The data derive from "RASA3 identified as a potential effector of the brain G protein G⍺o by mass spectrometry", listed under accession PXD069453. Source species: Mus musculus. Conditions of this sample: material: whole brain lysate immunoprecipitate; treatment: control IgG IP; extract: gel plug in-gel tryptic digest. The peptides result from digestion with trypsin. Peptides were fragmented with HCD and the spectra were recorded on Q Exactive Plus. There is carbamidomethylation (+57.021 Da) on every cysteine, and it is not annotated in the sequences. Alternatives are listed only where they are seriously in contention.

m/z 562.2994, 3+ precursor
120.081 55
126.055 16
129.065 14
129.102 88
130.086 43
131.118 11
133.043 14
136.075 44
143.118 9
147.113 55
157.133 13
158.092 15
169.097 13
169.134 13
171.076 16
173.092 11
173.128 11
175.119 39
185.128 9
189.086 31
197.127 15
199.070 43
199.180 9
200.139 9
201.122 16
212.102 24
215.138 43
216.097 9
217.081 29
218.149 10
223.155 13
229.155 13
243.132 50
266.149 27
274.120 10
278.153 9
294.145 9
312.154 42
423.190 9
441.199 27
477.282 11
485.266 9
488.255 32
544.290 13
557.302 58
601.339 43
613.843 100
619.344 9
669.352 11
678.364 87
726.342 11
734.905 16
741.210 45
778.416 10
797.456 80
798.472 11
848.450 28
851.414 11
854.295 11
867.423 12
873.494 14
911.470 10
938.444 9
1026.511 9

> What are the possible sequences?
ESLELCRPVLQQGR (prob. 99%)

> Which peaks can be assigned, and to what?
175.12 y(1)
488.26 y(4)
601.34 y(5)
797.46 y(7)
477.28 y(8)^2
557.30 y(9)^2
613.84 y(10)^2
678.36 y(11)^2
734.91 y(12)^2
778.42 y(13)^2
217.08 b(2)
158.09 y(1)-17
669.35 y(11)-18^2
199.07 b(2)-18
312.15 b(3)-18
441.20 b(4)-18
189.09 a(2)
169.13 int. PV-28
173.13 int. SL-28
197.13 int. PV
201.12 int. SL
215.14 int. LE-28
243.13 int. LE
274.12 int. LC
133.04 imm. C(cam)